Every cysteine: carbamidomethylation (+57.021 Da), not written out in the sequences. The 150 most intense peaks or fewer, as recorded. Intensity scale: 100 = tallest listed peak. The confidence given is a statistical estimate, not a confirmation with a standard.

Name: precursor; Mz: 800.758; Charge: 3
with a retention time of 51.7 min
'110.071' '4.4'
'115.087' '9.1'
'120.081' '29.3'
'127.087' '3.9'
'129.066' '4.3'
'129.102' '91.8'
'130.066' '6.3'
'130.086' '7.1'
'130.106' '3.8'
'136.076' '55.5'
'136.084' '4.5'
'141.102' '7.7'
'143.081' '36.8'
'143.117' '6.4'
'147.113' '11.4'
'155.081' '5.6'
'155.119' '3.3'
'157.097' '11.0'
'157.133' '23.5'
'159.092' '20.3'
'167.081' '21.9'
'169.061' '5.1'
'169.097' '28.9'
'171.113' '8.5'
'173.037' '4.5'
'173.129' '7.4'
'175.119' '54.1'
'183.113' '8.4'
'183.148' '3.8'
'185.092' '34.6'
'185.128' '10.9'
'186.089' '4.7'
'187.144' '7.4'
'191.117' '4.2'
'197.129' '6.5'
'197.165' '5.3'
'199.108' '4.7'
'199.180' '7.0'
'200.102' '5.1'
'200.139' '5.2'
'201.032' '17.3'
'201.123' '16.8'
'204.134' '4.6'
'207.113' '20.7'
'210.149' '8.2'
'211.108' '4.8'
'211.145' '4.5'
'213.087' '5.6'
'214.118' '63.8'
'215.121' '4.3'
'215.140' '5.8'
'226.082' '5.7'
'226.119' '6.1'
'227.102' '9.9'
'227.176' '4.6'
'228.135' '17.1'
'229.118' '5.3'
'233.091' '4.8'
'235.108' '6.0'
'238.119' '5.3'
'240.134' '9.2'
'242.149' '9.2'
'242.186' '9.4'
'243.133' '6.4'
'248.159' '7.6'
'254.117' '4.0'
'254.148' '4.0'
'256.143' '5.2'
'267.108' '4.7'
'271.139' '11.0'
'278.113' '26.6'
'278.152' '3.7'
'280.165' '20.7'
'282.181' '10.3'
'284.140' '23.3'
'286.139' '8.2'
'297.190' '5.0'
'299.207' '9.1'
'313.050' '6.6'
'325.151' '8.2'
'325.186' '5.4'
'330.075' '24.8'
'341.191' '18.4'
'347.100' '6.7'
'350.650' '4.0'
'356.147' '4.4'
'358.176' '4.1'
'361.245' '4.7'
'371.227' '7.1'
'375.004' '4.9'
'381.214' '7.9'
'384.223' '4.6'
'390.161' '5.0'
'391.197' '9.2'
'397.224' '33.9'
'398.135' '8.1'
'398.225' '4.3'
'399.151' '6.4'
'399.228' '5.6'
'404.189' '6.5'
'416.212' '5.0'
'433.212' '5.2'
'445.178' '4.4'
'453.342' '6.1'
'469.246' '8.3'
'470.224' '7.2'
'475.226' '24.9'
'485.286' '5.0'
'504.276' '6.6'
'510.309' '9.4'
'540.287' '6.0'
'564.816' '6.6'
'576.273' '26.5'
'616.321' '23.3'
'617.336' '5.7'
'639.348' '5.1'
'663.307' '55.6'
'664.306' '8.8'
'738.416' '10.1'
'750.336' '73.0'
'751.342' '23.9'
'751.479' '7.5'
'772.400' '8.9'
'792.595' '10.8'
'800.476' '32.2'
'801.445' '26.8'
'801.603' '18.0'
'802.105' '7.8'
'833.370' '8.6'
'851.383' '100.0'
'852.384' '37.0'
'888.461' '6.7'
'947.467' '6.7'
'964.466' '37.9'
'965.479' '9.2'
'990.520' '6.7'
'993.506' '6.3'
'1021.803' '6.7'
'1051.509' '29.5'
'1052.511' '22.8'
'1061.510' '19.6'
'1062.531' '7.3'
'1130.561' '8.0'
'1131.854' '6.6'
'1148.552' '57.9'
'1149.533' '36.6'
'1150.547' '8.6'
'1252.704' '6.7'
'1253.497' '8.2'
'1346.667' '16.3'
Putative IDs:
  LKPWLIEVNASPSLTSSTANDR selected as M+1 (90%)
Modified residues: none; Calculated monoisotopic mass: 2398.2492 Da; Matched intensity: 33%; Bond coverage: 12 of 21; Measured neutral mass: 2399.252 Da (M+1 peak); Order not shown by the fragments: L1-K2, P3-I6, E7-S11, N20-D21
Annotation:
| m/z | ion |
|---|---|
| 159.09 | imm. W |
| 175.12 | y1 |
| 238.12 | y4^2+ |
| 242.19 | b2 |
| 397.22 | int(PWL) |
| 398.23 | int(PWL) 13C |
| 404.19 | y3 |
| 475.23 | y4 |
| 510.31 | int(PWLI) |
| 576.27 | y5 |
| 639.35 | int(PWLIE) |
| 663.31 | y6 |
| 664.31 | y6 13C |
| 738.42 | int(PWLIEV) |
| 750.34 | y7 |
| 751.34 | y7 13C |
| 751.48 | b6 |
| 833.37 | y8-H2O |
| 851.38 | y8 |
| 852.38 | y8 13C |
| 964.47 | y9 |
| 1051.51 | y10 |
| 1052.51 | y10 13C |
| 1148.55 | y11 |

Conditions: Sample organism: Homo sapiens. Protease for the digest: trypsin. The technique used to fragment the peptides was HCD.